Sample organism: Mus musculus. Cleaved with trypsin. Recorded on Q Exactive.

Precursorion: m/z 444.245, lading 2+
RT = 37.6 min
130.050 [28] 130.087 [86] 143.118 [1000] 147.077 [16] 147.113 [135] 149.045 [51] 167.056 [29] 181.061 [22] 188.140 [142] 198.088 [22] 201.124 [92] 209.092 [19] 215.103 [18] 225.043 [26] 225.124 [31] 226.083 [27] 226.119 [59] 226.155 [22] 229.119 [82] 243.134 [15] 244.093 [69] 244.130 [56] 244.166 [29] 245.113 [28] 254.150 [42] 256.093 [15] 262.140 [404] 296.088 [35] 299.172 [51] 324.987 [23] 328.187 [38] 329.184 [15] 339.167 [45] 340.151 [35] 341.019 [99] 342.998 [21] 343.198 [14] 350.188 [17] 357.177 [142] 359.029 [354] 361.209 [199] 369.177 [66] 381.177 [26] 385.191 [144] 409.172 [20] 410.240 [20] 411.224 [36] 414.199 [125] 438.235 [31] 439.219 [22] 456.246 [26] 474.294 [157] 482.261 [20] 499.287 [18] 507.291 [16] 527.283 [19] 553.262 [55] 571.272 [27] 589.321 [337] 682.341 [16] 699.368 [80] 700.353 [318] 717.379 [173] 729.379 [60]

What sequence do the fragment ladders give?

The precursor ion at m/z 444.245 carries charge 2+, so its neutral mass is 886.475 Da.

y-ion series, C-terminus onward, starting at 19.018 (water plus a proton):
y1 147.113: +128.095 = K
y2 262.140: +115.027 = D
y3 361.209: +99.069 = V
y4 474.294: +113.085 = L/I
y5 589.321: +115.027 = D
y6 717.379: +128.058 = Q
Intact peptide (MH+) less the final y ion: 170.10 = L/I with the terminal +57.02

Take a proton (1.007) as the start and read the b series from the N-terminus:
b 299.172: +298.165 = an unassigned stretch
b 414.199: +115.027 = D
b 527.283: +113.084 = L/I
The gap from the last b ion to the whole peptide (MH+, less water) is 342.19, which corresponds to a gap (could be R + W, in either order)

With a calculated mass of 886.476 Da, [+57.0215]-LQDLVDK is the matched peptide. Note that the steps do not separate L from I.

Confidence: high
Annotated peaks:
mz,ion
130.087,y1-NH3
143.118,a1
147.113,y1
201.124,int DL-CO
215.103,int VD
229.119,int DL
244.093,int QD
244.130,y2-H2O
245.113,y2-NH3
262.140,y2
299.172,b2
328.187,int DLV
343.198,y3-H2O
350.188,y6-H2O(2+)
357.177,int QDL
361.209,y3
414.199,b3
456.246,int QDLV
474.294,y4
499.287,a4
527.283,b4
589.321,y5
699.368,y6-H2O
700.353,y6-NH3
717.379,y6